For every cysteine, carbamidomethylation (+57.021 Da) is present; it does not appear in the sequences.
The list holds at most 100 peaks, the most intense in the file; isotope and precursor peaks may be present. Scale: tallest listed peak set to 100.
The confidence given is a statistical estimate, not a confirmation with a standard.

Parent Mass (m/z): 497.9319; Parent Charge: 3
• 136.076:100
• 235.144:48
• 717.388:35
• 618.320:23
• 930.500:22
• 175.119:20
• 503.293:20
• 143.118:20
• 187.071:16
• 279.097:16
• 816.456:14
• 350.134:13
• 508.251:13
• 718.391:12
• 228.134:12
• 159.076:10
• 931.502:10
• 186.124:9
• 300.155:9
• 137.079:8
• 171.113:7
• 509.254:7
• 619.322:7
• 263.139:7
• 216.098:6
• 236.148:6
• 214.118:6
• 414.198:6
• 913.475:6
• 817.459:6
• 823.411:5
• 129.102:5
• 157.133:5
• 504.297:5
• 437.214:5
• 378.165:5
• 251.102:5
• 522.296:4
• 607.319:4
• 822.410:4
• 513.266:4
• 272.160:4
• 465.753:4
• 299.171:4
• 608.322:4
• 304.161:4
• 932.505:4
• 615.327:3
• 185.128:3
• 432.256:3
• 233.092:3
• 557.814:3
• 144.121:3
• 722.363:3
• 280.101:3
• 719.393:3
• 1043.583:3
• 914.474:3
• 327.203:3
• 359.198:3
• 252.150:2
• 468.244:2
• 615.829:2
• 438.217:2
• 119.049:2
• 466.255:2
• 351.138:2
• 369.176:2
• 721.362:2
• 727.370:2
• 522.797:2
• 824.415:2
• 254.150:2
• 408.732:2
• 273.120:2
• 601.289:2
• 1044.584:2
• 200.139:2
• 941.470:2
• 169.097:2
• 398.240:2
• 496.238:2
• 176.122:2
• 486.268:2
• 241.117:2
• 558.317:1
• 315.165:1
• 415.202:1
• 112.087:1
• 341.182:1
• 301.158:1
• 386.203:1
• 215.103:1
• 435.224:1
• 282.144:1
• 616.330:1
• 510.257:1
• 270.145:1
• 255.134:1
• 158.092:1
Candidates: {"VYDALNVVDAKER": "secure, 99%"}
Modified residues: none
Mass error: +0.6 ppm
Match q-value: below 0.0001
Stretches of unproven order: V1-Y2
Marked peaks:
immonium R-NH3	112.087
immonium Y	136.076
immonium Y isotope	137.079
internal AL-CO	157.133
y1-NH3	158.092
internal DA-CO	159.076
y1	175.119
y1 isotope	176.122
internal AL	185.128
internal NV-CO	186.124
internal DA	187.071
internal AK	200.139
internal NV	214.118
internal VD	215.103
internal LN	228.134
a2	235.144
a2 isotope	236.148
internal YD-CO	251.102
y4^2+	252.150
b2	263.139
internal YD	279.097
internal YD isotope	280.101
internal ALN	299.171
internal DAL	300.155
internal DAL isotope	301.158
y2	304.161
internal DAK	315.165
internal LNV	327.203
internal YDA	350.134
internal YDA isotope	351.138
y6^2+	359.198
b3	378.165
internal ALNV	398.240
y7^2+	408.732
internal DALN	414.198
internal DALN isotope	415.202
y3	432.256
y8^2+	465.753
y8^2+ isotope	466.255
y4-NH3	486.268
y4	503.293
y4 isotope	504.297
y9^2+	522.296
y9^2+ isotope	522.797
y10^2+	557.814
y10^2+ isotope	558.317
y5-NH3	601.289
y11^2+	615.327
y11^2+ isotope	615.829
y11^2+ 2nd isotope	616.330
y5	618.320
y5 isotope	619.322
y6	717.388
y6 isotope	718.391
y6 2nd isotope	719.393
y7	816.456
y7 isotope	817.459
y8-NH3	913.475
y8-NH3 isotope	914.474
y8	930.500
y8 isotope	931.502
y8 2nd isotope	932.505
y9	1043.583
y9 isotope	1044.584

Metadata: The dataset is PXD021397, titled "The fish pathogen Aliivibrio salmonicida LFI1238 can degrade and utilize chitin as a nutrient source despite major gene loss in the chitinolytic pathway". Sample organism: Aliivibrio salmonicida LFI1238. Recorded for this sample: strain: LFI1238; medium: minimal medium with 1% beta-chitin as sole carbon source; time: mid-exponential phase. Protease used: trypsin. Fragment spectra were generated by HCD and measured on Q Exactive.